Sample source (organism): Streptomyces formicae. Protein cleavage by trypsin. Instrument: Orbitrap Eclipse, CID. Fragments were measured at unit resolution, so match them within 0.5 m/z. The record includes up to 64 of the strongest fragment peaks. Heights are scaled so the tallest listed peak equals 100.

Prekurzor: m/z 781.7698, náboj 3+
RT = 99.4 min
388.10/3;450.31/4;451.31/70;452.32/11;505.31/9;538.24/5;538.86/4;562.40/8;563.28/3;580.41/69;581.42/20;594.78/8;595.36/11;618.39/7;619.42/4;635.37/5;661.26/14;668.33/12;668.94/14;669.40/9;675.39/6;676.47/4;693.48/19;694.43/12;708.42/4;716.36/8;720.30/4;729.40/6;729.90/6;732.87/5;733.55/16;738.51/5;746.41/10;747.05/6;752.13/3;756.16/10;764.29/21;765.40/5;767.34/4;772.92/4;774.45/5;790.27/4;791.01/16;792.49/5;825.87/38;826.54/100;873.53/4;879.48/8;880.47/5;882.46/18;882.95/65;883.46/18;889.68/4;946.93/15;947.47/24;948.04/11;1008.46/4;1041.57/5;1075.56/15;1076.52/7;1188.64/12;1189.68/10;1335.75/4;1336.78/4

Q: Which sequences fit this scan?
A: (tmtpro)-TVLGVDGELFEDALEK(tmtpro)
Confidence: 99%

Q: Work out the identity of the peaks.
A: 451.31 is y1, 580.41 is y2, 882.95 is b14^2, 825.87 is b13^2, 947.47 is b15^2, 581.42 is y2 iso1, 693.48 is y3, 1075.56 is b8, 668.33 is b10^2, 1188.64 is b9, 452.32 is y1 iso1, 746.41 is y4-H2O or a5, 1189.68 is b9 iso1, 505.31 is b2, 562.40 is y2-H2O, 594.78 is b9^2, 879.48 is y5, 1076.52 is b8 iso1, 618.39 is b3, 732.87 is b11^2, 538.24 is b8^2, 880.47 is y5 iso1, 774.45 is b5, 873.53 is b14-H2O^2, 1008.46 is y6, 1335.75 is b10, 563.28 is y2-H2O iso1

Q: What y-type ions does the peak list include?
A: y1, y2, y3, y5 and y6.

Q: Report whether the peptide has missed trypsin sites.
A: No site was missed.